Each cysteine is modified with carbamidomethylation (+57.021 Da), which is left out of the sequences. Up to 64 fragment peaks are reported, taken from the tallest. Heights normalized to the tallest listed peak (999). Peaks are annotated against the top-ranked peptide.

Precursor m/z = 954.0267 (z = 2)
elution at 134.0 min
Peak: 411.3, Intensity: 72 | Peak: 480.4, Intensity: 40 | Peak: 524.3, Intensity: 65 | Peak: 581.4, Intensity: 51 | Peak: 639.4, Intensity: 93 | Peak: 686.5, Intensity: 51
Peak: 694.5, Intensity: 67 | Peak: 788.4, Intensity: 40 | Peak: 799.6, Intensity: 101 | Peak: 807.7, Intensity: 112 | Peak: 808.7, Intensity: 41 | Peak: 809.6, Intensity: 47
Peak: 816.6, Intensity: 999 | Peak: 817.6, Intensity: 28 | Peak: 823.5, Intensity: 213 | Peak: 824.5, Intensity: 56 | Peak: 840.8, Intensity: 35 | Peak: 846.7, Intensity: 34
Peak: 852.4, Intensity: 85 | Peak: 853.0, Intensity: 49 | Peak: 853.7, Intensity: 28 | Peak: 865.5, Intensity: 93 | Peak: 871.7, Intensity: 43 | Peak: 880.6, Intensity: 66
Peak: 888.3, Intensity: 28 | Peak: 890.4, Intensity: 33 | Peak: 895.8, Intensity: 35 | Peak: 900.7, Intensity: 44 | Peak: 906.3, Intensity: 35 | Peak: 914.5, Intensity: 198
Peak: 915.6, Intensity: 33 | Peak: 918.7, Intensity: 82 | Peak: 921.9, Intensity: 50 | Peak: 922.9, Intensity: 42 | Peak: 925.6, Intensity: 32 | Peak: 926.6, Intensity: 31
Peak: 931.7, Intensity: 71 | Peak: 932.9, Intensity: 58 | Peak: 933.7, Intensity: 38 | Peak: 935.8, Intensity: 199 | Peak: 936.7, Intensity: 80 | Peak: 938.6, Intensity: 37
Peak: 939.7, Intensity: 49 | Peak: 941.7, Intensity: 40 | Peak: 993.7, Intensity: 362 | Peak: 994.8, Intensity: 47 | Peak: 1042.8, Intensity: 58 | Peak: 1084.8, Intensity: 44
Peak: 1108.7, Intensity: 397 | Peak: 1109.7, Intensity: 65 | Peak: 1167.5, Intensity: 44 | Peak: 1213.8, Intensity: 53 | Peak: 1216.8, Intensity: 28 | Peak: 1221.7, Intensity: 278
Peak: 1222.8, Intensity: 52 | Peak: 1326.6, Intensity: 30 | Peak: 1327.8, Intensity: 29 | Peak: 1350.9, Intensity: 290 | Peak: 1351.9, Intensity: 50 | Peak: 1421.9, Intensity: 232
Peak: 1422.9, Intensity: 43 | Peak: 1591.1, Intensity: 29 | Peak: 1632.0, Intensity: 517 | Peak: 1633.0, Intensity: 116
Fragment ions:
- 480.4: y4
- 581.4: y5
- 686.5: b6
- 694.5: y6
- 799.6: b7
- 807.7: y15-H2O 2+
- 816.6: y15 2+
- 823.5: y7
- 824.5: y7 iso1
- 880.6: y16 2+
- 914.5: b8
- 915.6: b8 iso1
- 993.7: y9
- 994.8: y9 iso1
- 1084.8: b10
- 1108.7: y10
- 1109.7: y10 iso1
- 1213.8: b11
- 1221.7: y11
- 1222.8: y11 iso1
- 1350.9: y12
- 1351.9: y12 iso1
- 1421.9: y13
- 1422.9: y13 iso1
- 1632.0: y15
- 1633.0: y15 iso1
Ranked matches:
  FKPLAEIDGIELTYGIK [very strong]
Mods: none | Backbone bonds with an ion: 11 of 16 | Organism: Homo sapiens | Residues the ladder does not order: P3-L4, G9-I10, Y14-K17

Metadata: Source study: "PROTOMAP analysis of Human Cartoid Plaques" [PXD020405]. Organism of origin: Homo sapiens. Conditions of this sample: material: carotid atherosclerotic plaque tissue; clinical group: carotid atherosclerosis; method: SDS-PAGE in-gel tryptic digest, label-free LC-MS/MS; fraction: gel band 1. Enzyme used for proteolysis: trypsin. MS2 fragmentation method: CID. MS2 resolution: low (0.5 m/z tolerance).